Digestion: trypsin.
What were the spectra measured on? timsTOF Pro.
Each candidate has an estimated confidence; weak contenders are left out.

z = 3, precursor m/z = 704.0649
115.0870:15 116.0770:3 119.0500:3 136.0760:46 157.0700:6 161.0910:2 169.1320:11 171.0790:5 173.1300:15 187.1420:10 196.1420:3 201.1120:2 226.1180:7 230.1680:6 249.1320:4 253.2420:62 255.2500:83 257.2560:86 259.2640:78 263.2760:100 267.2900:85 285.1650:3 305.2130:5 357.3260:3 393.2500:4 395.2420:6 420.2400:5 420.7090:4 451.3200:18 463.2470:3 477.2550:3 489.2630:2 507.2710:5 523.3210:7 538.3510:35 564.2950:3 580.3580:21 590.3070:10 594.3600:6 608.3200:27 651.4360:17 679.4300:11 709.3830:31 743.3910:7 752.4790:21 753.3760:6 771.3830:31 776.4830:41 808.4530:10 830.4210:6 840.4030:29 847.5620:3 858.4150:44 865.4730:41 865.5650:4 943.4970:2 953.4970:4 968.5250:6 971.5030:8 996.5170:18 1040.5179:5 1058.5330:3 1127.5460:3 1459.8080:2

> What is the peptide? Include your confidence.
[TMTpro]-FAADVGMPQIPVEK[TMTpro]
ID confidence: 99%
Also possible: none

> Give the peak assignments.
[(305.2130, "whole tag"), (451.3200, "y1"), (523.3210, "b2"), (580.3580, "y2"), (594.3600, "b3"), (679.4300, "y3"), (709.3830, "b4"), (776.4830, "y4"), (808.4530, "b5"), (865.4730, "b6"), (968.5250, "a7"), (996.5170, "b7")]

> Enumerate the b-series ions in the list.
b2, b3, b4, b5, b6 and b7.